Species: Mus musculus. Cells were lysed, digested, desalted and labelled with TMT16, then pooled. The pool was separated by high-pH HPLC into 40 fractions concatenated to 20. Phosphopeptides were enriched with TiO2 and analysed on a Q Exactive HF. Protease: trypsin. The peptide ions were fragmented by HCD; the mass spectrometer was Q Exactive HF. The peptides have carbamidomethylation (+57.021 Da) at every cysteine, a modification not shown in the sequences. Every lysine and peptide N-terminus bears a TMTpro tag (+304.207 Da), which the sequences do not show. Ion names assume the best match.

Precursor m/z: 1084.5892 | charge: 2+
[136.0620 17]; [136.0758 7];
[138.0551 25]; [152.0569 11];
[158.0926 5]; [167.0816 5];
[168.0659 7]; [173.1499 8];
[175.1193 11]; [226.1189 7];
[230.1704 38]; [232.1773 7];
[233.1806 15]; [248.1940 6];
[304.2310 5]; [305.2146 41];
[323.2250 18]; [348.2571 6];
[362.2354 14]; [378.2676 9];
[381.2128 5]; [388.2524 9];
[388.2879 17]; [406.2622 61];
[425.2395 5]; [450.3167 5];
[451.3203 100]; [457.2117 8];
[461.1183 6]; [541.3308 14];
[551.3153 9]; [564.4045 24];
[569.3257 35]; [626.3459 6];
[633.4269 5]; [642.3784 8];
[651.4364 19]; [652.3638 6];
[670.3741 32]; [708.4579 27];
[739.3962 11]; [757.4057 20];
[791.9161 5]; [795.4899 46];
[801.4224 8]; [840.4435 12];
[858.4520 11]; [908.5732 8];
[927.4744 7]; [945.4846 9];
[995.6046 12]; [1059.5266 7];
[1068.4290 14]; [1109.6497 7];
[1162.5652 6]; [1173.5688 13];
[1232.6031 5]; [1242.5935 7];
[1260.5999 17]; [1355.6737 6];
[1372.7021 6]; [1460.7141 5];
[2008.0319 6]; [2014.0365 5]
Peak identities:
| m/z | ion |
|---|---|
| 136.0758 | Y immonium |
| 305.2146 | whole tag |
| 378.2676 | a1 |
| 406.2622 | b1 |
| 451.3203 | y1 |
| 541.3308 | a2 |
| 551.3153 | b2-H2O |
| 564.4045 | y2 |
| 569.3257 | b2 |
| 633.4269 | y3-H2O |
| 642.3784 | a3 |
| 651.4364 | y3 |
| 652.3638 | b3-H2O |
| 670.3741 | b3 |
| 708.4579 | y4 |
| 739.3962 | b4-H2O |
| 757.4057 | b4 |
| 791.9161 | y13-NH3++ |
| 795.4899 | y5 |
| 840.4435 | b5-H2O |
| 858.4520 | b5 |
| 908.5732 | y6 |
| 927.4744 | b6-H2O |
| 945.4846 | b6 |
| 995.6046 | y7 |
| 1059.5266 | b7 |
| 1109.6497 | y8 |
| 1173.5688 | b8 |
| 1232.6031 | a9 |
| 1242.5935 | b9-H2O |
| 1260.5999 | b9 |
| 1355.6737 | b10-H2O |
| 1460.7141 | b11 |
Call: TYTSTSNNSISGSLK [0.99]
Monoisotopic mass: 2167.1618 Da; Precursor error: +1.0 ppm; Backbone bonds with an ion: 14 of 14; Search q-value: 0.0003; Protein match: Protein AF-10 (Mllt10, O54826); Protein's organism: Mus musculus